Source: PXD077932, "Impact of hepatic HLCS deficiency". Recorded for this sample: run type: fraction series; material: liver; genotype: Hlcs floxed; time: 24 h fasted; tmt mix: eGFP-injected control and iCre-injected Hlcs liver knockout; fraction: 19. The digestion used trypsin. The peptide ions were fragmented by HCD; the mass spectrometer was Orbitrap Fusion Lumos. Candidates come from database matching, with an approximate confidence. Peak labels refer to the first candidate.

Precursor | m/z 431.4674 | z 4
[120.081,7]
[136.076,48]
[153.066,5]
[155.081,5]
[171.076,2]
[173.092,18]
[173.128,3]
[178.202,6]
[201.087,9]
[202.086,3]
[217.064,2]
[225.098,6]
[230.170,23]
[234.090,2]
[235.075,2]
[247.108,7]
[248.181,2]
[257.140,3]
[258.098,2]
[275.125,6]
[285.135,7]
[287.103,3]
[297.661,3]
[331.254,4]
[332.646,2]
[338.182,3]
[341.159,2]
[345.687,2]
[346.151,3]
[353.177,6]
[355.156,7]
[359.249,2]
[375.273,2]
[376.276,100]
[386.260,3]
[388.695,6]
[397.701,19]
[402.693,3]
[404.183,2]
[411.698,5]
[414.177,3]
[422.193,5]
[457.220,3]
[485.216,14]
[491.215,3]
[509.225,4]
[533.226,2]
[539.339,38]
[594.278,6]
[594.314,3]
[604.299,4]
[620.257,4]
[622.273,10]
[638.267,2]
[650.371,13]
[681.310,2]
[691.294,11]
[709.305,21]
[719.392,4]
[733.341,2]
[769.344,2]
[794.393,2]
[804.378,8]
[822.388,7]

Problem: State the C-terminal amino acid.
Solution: Lysine (K)

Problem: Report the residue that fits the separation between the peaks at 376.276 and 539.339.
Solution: Taking the difference yields 163.063, in agreement with tyrosine (Y), residue mass 163.063.

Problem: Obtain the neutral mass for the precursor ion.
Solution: The calculation (m/z − 1.00728) × 4 returns 1721.840 Da.

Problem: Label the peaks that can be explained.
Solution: 120.081 (F immonium), 136.076 (Y immonium), 173.092 (a2), 201.087 (b2), 217.064 (int(M(ox)S-H2O)), 225.098 (int(HS)), 230.170 (intact tag), 235.075 (int(M(ox)S)), 257.140 (int(FH-CO)), 275.125 (int(HH)), 285.135 (int(FH)), 338.182 (int(HSI)), 346.151 (b6-H2O²⁺), 355.156 (b6²⁺), 359.249 (y1-NH3), 376.276 (y1), 402.693 (b7-H2O²⁺), 411.698 (b7²⁺), 414.177 (int(EFH)), 422.193 (int(FHH)), 457.220 (a4), 485.216 (b4), 509.225 (int(FHHS)), 539.339 (y2), 594.278 (a5), 622.273 (b5), 650.371 (y3-NH3), 681.310 (a6), 691.294 (b6-H2O), 709.305 (b6), 794.393 (a7), 804.378 (b7-H2O), 822.388 (b7)

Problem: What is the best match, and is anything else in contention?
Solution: AEFHHSIM(ox)SQYK(tmt) [99%]

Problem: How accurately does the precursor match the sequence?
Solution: Error in ppm: +0.4 (calculated m/z 431.4672).

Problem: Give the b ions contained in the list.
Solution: b2, b4, b5, b6 and b7.